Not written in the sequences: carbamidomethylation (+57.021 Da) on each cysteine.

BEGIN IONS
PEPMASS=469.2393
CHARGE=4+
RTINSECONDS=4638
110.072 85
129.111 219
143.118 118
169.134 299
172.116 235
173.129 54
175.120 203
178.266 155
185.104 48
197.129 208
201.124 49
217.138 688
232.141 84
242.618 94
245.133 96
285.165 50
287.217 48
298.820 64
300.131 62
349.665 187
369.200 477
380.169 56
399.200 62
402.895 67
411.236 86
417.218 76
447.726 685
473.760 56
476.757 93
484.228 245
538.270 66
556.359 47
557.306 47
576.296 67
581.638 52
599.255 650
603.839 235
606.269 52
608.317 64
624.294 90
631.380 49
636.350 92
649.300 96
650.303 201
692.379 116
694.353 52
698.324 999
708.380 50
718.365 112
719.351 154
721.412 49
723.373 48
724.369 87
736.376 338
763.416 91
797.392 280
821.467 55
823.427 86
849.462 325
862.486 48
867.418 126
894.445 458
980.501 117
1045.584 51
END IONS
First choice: MLQNHVSGLPVVDDHGR (firm, 99%)
Modified residues: none
Calculated mass: 1872.9265 Da
Precursor mass error: +0.9 ppm
Explained intensity: 63%
Bonds covered: 14 of 16
From protein: Hypothetical conserved protein (RHE_PF00490, Q2JYF6)
Position in protein: 27-43
Order not shown by the fragments: Q3-N4, S7-G8
Peaks accounted for:
- y(6)+, 698.32
- a(2)+, 217.14
- y(8)++, 447.73
- y(5)+, 599.26
- y(3)+, 369.20
- y(8)+, 894.45
- internal-PV-CO, 169.13
- y(7)+, 797.39
- y(4)+, 484.23
- internal-PV, 197.13
- y(1)+, 175.12
- y(6)++, 349.67
- b(8)+, 867.42
- b(9)+, 980.50
- b(2)+, 245.13
- y(4)++, 242.62
- b(5)+, 624.29
- imm. H, 110.07
- y(2)+, 232.14
- y(11)++, 576.30
- y(8)+++, 298.82
- y(5)++, 300.13
- y(7)++, 399.20
- internal-QNH, 380.17
- y(13)++, 694.35
- y(16)+++, 581.64
- y(3)++, 185.10

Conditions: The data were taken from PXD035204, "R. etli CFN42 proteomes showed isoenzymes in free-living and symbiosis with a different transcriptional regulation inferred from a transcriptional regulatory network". Sampled organism(s): Rhizobium etli CFN 42. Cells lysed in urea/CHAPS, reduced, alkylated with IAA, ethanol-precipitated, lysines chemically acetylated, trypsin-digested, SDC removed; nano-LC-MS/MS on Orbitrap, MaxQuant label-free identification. Recorded for this sample: strain: CFN42; material: free-living cells; setting: free-living culture; time: 6 h growth; medium: minimal medium with ammonium chloride and succinate. The protein sample was treated with trypsin for digestion. Precursors were fragmented using HCD; instrument: LTQ.